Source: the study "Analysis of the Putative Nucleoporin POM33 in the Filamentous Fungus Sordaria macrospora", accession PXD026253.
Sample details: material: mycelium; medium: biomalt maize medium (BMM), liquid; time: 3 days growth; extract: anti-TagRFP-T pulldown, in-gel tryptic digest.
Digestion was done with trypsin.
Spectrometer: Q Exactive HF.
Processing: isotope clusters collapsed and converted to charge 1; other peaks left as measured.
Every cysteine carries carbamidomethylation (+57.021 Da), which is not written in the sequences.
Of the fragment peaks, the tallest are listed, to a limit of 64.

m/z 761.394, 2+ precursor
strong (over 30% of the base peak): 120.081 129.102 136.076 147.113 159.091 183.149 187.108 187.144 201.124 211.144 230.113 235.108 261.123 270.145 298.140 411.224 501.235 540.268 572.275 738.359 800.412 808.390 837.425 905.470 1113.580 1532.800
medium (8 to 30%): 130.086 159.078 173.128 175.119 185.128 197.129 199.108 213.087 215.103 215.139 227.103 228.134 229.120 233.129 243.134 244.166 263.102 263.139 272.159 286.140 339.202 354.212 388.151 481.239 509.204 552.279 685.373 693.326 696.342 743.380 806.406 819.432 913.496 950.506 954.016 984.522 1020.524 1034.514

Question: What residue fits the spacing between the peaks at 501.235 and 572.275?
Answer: They sit 71.040 apart, and that matches alanine (A) (residue mass 71.037).

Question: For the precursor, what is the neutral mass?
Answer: The value is 1520.773 Da, the product of (m/z − 1.00728) and 2.

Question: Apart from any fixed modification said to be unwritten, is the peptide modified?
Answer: Yes, cyclisation to pyroglutamate on the N-terminus.

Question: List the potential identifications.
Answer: (-17.03)-QEFLALVWAGNYK
How sure: very high, 99%

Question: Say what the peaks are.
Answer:
120.081	Imm-F
129.102	y1-H2O+
130.086	y1-NH3+
136.076	Imm-Y
147.113	y1+
159.091	Imm-W
213.087	a2+
388.151	b3+
481.239	y4+
501.235	b4+
552.279	y5+
572.275	b5+
738.359	y6+
837.425	y7+
950.506	y8+

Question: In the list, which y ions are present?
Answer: y1, y4, y5, y6, y7 and y8.